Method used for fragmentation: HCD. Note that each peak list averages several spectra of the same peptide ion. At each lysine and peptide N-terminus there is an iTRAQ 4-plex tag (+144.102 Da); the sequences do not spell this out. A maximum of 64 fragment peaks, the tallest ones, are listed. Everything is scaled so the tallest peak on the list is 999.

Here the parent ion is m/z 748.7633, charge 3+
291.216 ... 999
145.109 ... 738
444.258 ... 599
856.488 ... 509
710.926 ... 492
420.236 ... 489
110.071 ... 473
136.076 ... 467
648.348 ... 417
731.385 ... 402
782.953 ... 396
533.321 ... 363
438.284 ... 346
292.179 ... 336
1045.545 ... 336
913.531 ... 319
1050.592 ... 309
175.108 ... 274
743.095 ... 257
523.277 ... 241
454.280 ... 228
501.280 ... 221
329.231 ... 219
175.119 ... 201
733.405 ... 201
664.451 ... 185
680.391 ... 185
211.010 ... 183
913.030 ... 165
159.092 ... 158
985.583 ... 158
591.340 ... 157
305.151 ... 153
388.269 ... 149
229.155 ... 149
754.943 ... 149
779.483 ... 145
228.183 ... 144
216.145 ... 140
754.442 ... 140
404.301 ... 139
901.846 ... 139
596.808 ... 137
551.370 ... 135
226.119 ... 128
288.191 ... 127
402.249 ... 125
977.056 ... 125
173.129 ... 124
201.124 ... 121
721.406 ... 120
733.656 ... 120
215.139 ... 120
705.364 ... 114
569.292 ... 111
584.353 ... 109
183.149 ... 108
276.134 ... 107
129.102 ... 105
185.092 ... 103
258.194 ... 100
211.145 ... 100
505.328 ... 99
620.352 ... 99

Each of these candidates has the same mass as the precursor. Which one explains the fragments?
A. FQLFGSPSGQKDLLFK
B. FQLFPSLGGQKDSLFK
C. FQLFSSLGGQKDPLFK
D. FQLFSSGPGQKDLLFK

FQLFGSPSGQKDLLFK, choice A. Match counts for b and y ions: 16 for A, 11 for B, 11 for C and 14 for D.

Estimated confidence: 0.99
Assignments: 291.216 y1, 438.284 y2, 551.370 y3, 664.451 y4, 779.483 y5, 710.926 y10++, 754.442 y11++, 782.953 y12++, 856.488 y13++, 913.030 y14++, 977.056 y15++, 292.179 b1, 420.236 b2, 533.321 b3, 680.391 b4, 733.405 b11++, 505.328 a3, 743.095 prec-NH3+++, 145.109 intact tag, 754.943 y11++ iso1, 913.531 y14++ iso1